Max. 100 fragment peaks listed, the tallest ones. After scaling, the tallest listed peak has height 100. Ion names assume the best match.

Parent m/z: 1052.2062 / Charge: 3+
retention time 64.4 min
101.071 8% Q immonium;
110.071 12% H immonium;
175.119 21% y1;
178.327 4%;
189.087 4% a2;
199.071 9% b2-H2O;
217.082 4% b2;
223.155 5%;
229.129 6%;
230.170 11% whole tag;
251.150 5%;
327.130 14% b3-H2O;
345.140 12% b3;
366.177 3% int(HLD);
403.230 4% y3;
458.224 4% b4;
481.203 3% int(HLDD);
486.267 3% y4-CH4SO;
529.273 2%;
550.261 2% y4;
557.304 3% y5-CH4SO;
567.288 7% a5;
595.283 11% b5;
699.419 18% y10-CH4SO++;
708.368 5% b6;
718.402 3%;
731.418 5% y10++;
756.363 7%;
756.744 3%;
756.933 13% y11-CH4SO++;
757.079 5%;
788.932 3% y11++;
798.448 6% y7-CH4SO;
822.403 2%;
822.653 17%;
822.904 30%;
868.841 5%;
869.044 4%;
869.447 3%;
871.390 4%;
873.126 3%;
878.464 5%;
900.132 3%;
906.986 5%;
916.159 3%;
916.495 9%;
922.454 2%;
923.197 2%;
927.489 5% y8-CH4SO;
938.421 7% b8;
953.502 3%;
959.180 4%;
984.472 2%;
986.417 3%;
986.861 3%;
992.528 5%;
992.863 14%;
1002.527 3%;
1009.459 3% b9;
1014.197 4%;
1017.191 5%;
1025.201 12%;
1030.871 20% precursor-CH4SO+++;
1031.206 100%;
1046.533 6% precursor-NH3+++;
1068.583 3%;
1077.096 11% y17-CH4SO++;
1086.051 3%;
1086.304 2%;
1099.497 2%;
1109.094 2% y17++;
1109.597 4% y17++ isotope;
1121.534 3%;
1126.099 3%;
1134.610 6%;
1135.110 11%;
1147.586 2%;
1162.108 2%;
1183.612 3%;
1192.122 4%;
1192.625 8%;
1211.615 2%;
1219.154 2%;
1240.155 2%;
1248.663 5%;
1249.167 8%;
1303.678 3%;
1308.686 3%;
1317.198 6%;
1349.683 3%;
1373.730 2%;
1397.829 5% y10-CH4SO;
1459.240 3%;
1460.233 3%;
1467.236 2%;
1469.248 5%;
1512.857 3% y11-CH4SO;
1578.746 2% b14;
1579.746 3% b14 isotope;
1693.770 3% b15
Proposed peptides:
  DTQLHLDDALRGQDDLK(+229.16)EQLAM(+15.99)VER - 0.99
Mods: a TMT 6/10/11-plex tag on K17 and oxidation on M22; Chemical formula: C129[13C]4H221N38[15N]O47S; Theoretical neutral mass: 3153.5927 Da; Bond coverage: 12 of 24; Measured neutral mass: 3153.597 Da

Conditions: This one is from Mus musculus. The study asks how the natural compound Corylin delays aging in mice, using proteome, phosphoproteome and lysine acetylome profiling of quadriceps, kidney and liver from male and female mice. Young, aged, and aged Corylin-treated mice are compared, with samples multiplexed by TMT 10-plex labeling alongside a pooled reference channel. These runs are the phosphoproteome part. Recorded for this sample: strain: C57BL/6J; material: quadriceps muscle; extract: TiO2 phosphopeptide enrichment (acetyl-lysine flow-through); sex: male; mixed groups: young, aged, aged + Corylin, pooled reference. Enzyme: trypsin. Source instrument: Orbitrap Fusion Lumos.